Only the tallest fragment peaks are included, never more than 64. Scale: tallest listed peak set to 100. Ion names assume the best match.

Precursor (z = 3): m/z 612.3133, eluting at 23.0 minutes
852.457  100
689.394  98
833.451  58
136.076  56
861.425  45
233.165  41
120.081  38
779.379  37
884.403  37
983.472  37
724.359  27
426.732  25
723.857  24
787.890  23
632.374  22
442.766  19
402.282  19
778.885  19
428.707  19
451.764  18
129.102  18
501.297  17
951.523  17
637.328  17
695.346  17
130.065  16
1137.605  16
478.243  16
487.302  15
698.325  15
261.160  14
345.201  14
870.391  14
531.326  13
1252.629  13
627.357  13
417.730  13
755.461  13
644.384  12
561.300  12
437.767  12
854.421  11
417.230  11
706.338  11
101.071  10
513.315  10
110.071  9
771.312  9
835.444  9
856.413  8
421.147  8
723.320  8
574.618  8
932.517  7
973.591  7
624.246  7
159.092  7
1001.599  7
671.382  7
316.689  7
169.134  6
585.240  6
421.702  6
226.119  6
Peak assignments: 852.457 -> y_7, 689.394 -> y_6, 136.076 -> imm Y, 861.425 -> y_14²⁺, 233.165 -> a_2, 120.081 -> imm F, 779.379 -> y_13-NH3²⁺, 884.403 -> b_7, 983.472 -> b_8, 724.359 -> y_12²⁺ iso1, 426.732 -> y_7²⁺, 723.857 -> y_12²⁺, 787.890 -> y_13²⁺, 632.374 -> y_5, 402.282 -> y_3, 778.885 -> y_13-H2O²⁺, 129.102 -> y_1-H2O, 951.523 -> y_8, 695.346 -> y_11²⁺, 1137.605 -> y_9, 698.325 -> b_6, 261.160 -> b_2, 345.201 -> y_6²⁺, 531.326 -> y_4, 1252.629 -> y_10, 417.730 -> y_7-H2O²⁺, 101.071 -> imm Q, 513.315 -> y_4-H2O, 110.071 -> imm H, 856.413 -> a_7, 574.618 -> y_14³⁺, 159.092 -> imm W, 671.382 -> y_6-H2O, 316.689 -> y_5²⁺
Top candidate: IFQGHDWVYGTEVRK
Reliability: uncertain, 50%
Alternative assignments: LFQGHDWVYGTEVRK [uncertain, 50%]
The I/L forms fit the peaks equally well.
Measured neutral mass: 1833.918 Da
Likely interfering peptide: RATIANKFVPVAGGSAFK, 3+, precursor 612.02. Ions: 627.357 -> b_6, 637.328 -> y_7, 833.451 -> y_9, 932.517 -> y_10

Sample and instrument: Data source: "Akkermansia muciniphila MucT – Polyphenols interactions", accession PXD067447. Source organism: Akkermansia muciniphila ATCC BAA-835. Conditions of this sample: strain: MucT (ATCC BAA-835); material: cells; medium: basal medium; treatment: vehicle control; time: 21 h. The proteins underwent trypsin digestion. Spectra from Orbitrap Exploris 480, fragmentation method HCD.